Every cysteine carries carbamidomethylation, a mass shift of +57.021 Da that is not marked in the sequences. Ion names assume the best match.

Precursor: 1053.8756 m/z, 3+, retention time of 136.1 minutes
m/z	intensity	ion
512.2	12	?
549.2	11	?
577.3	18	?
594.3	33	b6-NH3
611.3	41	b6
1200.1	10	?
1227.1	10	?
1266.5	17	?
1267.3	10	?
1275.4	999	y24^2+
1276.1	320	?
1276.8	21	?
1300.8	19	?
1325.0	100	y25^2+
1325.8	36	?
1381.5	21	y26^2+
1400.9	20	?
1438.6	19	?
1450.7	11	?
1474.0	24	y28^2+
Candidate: NVANLVPPYESNMGFHGVSAAIEFAVANLK
Certainty: fairly high
Lower-ranked matches: none found
Molecular formula: C143H219N37O42S
Precursor error: +6.0 ppm
Explained intensity: 70%
Cleavages seen: 4 of 29
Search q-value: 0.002
From protein: Carbonic anhydrase (cah, Q6MKW8)
Location: 91-120
Species: Bdellovibrio bacteriovorus
Neutral mass: 3158.605 Da

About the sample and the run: Sample conditions: organism: Bdellovibrio bacteriovorus; material: cells; extract: sucrose gradient top fraction (soluble cytosolic proteins); method: LTQ Orbitrap Velos, CID, 120 min stepped gradient. Digestion: trypsin. The fragments were produced by CID. Low-resolution MS/MS; allow 0.5 m/z on fragment masses.